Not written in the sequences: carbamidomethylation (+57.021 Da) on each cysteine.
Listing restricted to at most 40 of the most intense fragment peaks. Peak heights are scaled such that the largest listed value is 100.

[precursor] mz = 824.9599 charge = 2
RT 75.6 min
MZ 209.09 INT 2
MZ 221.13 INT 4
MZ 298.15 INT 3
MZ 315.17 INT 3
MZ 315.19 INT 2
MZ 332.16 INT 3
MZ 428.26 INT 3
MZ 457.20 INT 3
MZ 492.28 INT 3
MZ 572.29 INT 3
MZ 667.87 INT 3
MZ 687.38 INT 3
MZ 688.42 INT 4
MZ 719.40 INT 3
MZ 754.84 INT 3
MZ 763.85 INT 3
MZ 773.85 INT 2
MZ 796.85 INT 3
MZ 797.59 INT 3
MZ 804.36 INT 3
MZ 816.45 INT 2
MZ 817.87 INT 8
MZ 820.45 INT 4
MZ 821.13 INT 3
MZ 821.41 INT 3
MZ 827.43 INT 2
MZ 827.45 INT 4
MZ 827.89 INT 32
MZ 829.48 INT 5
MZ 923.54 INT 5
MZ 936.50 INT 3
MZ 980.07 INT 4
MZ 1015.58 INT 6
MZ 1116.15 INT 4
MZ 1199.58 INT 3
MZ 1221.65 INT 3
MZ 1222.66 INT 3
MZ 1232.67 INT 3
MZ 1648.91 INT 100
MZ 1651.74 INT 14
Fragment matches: 829.48 [y7+], 1221.65 [y10+ +YQT], 667.87 [y11++ +L], 315.19 [b2+ +KW], 428.26 [b3+ +L], 719.40 [b5+ +YQ], 820.45 [b6+ +T], 816.45 [p-NH3++], 1648.91 [p+], 1222.66 [y10+ M+1]
Call: KWLYQTPMDILIK (fairly high, 90%)
Modifications: none | Elemental formula: C79H125N17O19S | Intensity explained: 48% | Species: Flavobacterium johnsoniae | Neutral mass: 1647.905 Da | Order taken from the database: K1-W2, Y4-Q5, P7-K13

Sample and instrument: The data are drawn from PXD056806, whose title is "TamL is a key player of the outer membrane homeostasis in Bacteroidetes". Origin (species): Flavobacterium johnsoniae. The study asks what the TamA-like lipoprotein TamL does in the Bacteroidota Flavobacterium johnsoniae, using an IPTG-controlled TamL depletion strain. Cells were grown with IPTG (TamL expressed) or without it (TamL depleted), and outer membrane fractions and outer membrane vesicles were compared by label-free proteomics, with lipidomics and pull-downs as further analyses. Sample details: medium: CYE medium. The proteins were cleaved with trypsin. Data acquired on timsTOF Pro.